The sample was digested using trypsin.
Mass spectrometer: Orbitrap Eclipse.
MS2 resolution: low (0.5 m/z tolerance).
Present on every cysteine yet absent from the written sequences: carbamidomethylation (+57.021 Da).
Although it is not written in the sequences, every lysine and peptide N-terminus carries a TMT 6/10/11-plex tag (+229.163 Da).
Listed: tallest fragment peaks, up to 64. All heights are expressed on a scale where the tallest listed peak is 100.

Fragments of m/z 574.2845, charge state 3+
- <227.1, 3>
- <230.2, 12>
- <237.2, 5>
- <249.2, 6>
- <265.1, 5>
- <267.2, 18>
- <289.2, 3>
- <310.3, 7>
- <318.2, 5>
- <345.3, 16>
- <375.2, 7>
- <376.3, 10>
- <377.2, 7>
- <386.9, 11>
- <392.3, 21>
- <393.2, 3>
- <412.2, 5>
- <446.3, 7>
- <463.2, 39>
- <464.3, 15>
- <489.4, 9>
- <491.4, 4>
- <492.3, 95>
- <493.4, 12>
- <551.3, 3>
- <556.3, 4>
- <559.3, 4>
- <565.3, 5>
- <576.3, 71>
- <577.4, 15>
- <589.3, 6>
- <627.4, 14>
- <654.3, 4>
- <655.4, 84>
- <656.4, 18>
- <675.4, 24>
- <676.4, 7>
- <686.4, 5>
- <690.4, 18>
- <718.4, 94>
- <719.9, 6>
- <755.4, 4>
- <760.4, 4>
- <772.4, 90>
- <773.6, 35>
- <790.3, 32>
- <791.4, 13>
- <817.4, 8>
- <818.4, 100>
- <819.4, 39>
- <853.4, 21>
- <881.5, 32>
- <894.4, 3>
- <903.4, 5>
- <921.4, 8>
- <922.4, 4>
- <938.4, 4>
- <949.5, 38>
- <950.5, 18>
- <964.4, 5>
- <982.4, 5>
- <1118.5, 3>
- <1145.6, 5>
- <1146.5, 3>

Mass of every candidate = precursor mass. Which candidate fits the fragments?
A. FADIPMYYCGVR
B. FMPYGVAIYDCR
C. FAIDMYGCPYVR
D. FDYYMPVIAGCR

(D)
b and y ions matched: 6 for A, 1 for B, 4 for C and 13 for D.

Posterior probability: 99%
Annotation:
818.4	b4
492.3	b2
772.4	y7
655.4	b3
576.3	y5
819.4	b4 13C
463.2	y4
949.5	b5
773.6	b11^2
675.4	y6
392.3	y3
656.4	b3 13C
950.5	b5 13C
577.4	y5 13C
627.4	a3
493.4	b2 13C
386.9	y7^2
375.2	y3-17
446.3	y4-17
676.4	y6 13C
1145.6	b7
903.4	y8
318.2	y2-17
755.4	y7-17
559.3	y5-17
393.2	y3 13C
1146.5	b7 13C